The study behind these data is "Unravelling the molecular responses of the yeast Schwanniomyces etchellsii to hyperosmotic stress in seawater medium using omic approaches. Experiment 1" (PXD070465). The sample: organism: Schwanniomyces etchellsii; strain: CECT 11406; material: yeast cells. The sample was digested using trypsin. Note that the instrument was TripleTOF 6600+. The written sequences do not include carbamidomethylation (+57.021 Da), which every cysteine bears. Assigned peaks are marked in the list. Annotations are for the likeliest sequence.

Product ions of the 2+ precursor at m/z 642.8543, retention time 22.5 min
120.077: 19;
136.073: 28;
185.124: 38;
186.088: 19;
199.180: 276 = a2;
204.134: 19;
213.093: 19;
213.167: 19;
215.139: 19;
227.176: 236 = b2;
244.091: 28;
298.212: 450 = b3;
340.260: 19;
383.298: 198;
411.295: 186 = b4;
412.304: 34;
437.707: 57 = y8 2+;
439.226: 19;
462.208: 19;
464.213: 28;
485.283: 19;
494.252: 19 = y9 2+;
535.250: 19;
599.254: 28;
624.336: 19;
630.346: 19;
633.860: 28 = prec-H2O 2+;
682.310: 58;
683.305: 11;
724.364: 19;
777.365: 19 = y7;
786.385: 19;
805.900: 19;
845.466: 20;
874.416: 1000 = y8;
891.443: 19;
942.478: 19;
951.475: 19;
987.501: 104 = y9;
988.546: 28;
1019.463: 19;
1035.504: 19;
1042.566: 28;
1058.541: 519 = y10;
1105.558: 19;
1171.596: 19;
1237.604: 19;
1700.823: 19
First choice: IIAIPSDLADEK - fairly confident
Matched intensity: 74% | Bonds covered: 4 of 11 | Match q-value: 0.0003 | Neutral mass: 1283.694 Da | Residues the ladder does not order: S6-K12